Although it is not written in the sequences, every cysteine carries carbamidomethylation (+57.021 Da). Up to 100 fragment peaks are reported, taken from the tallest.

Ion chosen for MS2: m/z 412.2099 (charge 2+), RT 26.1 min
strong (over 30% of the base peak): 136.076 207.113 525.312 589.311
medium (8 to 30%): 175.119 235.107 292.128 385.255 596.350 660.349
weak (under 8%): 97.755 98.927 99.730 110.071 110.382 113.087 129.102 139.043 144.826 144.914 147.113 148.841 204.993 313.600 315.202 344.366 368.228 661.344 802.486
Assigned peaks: [(136.076, "imm(Y)"), (175.119, "y(1)"), (207.113, "a(2)"), (235.107, "b(2)"), (292.128, "b(3)"), (368.228, "y(3)-NH3"), (385.255, "y(3)"), (525.312, "y(5)-CH4SO"), (589.311, "y(5)"), (596.350, "y(6)-CH4SO"), (660.349, "y(6)")]
Proposed peptide: YAGM[Oxidation]PIR
ID confidence: 99%
Formula: C36H58N10O10S | Monoisotopic mass: 822.4058 Da | Bonds covered: 5 of 6 | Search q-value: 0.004 | Residues whose order the peaks leave open: P5-I6

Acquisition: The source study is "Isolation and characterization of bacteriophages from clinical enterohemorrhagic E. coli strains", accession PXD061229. Recorded for this sample: organism: Escherichia phage; strain: phi315; material: CsCl-purified phage particles; shiga toxin gene: absent. Proteins were cut into peptides with trypsin. Fragmentation was carried out by HCD, with Orbitrap Fusion Lumos as the instrument.